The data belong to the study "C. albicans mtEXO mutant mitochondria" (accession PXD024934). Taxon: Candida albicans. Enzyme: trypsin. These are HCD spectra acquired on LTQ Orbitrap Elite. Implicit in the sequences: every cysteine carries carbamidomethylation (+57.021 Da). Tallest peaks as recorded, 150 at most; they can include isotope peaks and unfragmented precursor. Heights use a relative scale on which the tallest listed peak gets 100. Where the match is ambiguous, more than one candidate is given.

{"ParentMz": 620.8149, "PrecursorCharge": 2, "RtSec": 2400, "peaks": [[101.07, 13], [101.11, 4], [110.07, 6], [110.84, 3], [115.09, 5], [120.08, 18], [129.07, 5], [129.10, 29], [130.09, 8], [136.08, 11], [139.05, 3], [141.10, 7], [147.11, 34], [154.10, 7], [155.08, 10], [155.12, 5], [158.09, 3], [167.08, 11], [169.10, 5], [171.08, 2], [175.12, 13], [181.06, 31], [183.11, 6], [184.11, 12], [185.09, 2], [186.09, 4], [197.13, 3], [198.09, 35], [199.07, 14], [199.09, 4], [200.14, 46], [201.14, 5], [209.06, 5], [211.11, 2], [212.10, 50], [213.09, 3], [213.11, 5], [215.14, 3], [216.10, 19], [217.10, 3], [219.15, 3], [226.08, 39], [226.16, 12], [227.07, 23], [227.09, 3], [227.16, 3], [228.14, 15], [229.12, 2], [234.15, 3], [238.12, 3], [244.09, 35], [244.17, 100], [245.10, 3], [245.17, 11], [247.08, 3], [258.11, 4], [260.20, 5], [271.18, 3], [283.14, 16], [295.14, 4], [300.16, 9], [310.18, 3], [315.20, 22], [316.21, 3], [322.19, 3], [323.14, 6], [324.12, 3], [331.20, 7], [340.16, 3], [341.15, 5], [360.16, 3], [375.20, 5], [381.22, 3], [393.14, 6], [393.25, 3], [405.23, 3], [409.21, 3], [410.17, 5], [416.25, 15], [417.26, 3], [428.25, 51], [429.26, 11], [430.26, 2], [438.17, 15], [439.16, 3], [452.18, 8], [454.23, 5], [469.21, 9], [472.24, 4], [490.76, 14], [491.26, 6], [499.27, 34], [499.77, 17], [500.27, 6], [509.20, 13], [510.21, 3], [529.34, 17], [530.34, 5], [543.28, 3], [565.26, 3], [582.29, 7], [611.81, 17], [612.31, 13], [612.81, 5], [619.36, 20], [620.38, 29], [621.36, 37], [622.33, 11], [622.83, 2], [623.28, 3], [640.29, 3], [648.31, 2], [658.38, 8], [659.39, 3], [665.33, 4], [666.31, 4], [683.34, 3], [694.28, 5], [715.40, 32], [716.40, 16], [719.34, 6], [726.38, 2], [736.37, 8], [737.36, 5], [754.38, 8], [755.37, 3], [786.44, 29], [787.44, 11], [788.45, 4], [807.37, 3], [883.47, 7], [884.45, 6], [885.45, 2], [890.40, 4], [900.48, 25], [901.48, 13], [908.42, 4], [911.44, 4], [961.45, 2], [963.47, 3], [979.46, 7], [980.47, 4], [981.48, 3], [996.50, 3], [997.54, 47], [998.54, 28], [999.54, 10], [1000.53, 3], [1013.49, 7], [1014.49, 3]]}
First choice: QDPNAGELTAPK
Match probability: 99%
Mass error: +4.6 ppm
Bonds covered: 10 of 11
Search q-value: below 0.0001
Source protein: Tfs1p (TFS1, Q5A1M1)
Residues: 208-219
Protein's organism: Candida albicans
Order not shown by the fragments: Q1-D2
Ion assignments: 244.17 y2; 212.10 int(PN); 997.54 y10; 226.08 b2-H2O; 244.09 b2; 147.11 y1; 499.27 y10²⁺; 715.40 y7; 129.10 y1-H2O; 786.44 y8; 998.54 y10 M+1; 900.48 y9; 227.07 b2-NH3; 315.20 y3; 216.10 a2; 529.34 y5; 499.77 y10²⁺ M+1; 611.81 parent-H2O²⁺; 283.14 int(PNA); 716.40 y7 M+1; 416.25 y4; 438.17 b4-NH3; 490.76 y10-NH3²⁺; 901.48 y9 M+1; 612.31 parent-H2O²⁺ M+1; 509.20 b5-NH3; 101.07 a1; 226.16 y2-H2O; 184.11 int(PN-CO); 245.17 y2 M+1; 787.44 y8 M+1; 999.54 y10 M+2; 300.16 int(GEL); 469.21 int(PNAGE); 658.38 y6; 130.09 y1-NH3; 979.46 b10-H2O; 883.47 y9-NH3; 582.29 int(PNAGEL); 141.10 int(AP-CO); 491.26 y10-NH3²⁺ M+1; 323.14 b3-H2O; 500.27 y10²⁺ M+2; 341.15 b3; 169.10 int(AP); 694.28 b7-H2O; 612.81 parent-H2O²⁺ M+2; 530.34 y5 M+1; 129.07 int(AG); 213.11 int(PN) M+1; 908.42 b9-H2O; 258.11 int(AGE); 101.11 imm(K); 186.09 int(NA); 316.21 y3 M+1; 324.12 b3-NH3; 227.09 b2-H2O M+1; 340.16 int(PNAG); 227.16 y2-H2O M+1; 510.21 b5-NH3 M+1; 215.14 int(LT); 659.39 y6 M+1; 417.26 y4 M+1; 197.13 int(LT-H2O); 158.09 int(NA-CO); 807.37 b8-H2O; 213.09 int(DP); 245.10 b2 M+1; 217.10 a2 M+1; 185.09 int(DP-CO)